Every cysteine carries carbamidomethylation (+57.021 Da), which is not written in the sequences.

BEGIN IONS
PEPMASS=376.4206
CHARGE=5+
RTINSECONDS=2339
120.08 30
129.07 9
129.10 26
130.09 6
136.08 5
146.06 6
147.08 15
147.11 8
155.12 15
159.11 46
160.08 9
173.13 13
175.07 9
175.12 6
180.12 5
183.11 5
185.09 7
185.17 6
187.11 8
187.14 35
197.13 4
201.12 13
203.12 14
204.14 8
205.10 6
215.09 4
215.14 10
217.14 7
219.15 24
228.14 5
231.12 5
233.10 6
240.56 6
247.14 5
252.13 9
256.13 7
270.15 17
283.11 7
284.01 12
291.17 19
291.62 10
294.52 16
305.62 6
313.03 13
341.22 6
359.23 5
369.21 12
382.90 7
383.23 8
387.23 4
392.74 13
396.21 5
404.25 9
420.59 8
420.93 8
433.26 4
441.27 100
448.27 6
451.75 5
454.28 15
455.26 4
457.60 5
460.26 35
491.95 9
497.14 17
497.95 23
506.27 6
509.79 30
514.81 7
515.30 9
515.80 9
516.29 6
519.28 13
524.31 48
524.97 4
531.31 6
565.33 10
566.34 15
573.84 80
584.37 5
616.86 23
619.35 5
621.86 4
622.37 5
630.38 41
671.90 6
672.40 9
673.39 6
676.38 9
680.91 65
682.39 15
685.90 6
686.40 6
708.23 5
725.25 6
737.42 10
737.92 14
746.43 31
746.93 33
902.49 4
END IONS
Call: LSSVMTIVKSRPFREK (99%)
PTMs: none; Molecular formula: C83H144N24O23S; Precursor error: +5.8 ppm; Share of listed intensity explained: 58%; Bond coverage: 9 of 15; Protein match: rRNA methyltransferase 3, mitochondrial (MRM3, Q9HC36); Position in protein: 104-119; Taxon: Homo sapiens; Neutral mass: 1877.067 Da; Order not shown by the fragments: L1-S2, S3-V4, S10-R11, P12-E15
Peaks accounted for: {"imm F": 120.08, "y1-H2O": 129.10, "y1-NH3": 130.09, "int SS-CO": 147.08, "y1": 147.11, "int SV-CO": 159.11, "a2": 173.13, "int SS": 175.07, "b2-H2O": 183.11, "int SV": 187.11, "int TI-CO": 187.14, "int TI-H2O": 197.13, "b2": 201.12, "int VM-CO": 203.12, "int MT-CO": 205.10, "int MT-H2O": 215.09, "int TI": 215.14, "int VM": 231.12, "int MT": 233.10, "b3-H2O": 270.15, "a4": 359.23, "b4-H2O": 369.21, "y9^3": 382.90, "y9^3+i": 383.23, "b4": 387.23, "y10^3": 420.59, "y10^3+i": 420.93, "y7-NH3^2": 451.75, "y11^3": 454.28, "y7^2": 460.26, "y12^3": 497.95, "y8-H2O^2": 515.30, "y8-NH3^2": 515.80, "y8^2": 524.31, "y9-NH3^2": 565.33, "y9^2": 573.84, "y10^2": 630.38, "y11-H2O^2": 671.90, "y11-NH3^2": 672.40, "y5": 676.38, "y11^2": 680.91, "y12-H2O^2": 737.42, "y12-NH3^2": 737.92, "y12^2": 746.43, "y12^2+i": 746.93, "y7-NH3": 902.49}

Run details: The biological material was derived from Homo sapiens. Proteolytic enzyme: trypsin. The experiment used HCD for fragmentation.